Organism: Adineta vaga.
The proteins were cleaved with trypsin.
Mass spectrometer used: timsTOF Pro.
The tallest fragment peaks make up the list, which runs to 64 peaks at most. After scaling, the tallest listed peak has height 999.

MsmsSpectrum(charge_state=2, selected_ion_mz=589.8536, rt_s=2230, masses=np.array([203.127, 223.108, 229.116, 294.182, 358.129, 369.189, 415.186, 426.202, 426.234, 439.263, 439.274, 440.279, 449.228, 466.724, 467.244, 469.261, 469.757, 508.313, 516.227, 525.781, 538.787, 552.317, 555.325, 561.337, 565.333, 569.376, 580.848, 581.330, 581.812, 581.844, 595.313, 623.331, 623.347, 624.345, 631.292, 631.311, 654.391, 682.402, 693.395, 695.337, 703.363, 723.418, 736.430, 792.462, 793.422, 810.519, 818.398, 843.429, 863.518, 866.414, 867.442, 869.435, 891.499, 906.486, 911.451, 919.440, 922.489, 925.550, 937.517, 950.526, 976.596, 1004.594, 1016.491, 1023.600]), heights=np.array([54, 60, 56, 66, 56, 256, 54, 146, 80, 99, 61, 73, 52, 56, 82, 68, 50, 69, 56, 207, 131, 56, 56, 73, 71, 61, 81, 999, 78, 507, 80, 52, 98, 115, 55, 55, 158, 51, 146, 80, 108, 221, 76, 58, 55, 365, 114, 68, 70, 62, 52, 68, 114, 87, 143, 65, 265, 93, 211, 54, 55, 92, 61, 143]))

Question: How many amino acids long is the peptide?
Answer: 10 residues long.

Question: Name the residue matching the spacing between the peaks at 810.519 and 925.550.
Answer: Between the peaks lies a gap of 115.031, matching aspartate (D), for which the residue mass is 115.027.

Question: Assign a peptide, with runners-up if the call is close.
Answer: RPDQLIPAIR
Estimated confidence: 98%

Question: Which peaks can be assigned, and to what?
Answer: 581.330 -> p-NH3(2+); 810.519 -> y7; 369.189 -> b3; 723.418 -> b6; 891.499 -> b8; 439.263 -> y4-NH3; 925.550 -> y8; 1004.594 -> b9; 580.848 -> p-H2O(2+); 569.376 -> y5; 976.596 -> a9

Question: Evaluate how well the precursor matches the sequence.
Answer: The mass error is -0.4 ppm, as the calculated m/z is 589.8538.

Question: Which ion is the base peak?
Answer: Assignment for m/z 581.330: p-NH3(2+), i.e. the whole peptide after loss of ammonia.

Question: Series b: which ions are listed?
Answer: b3, b6, b8 and b9.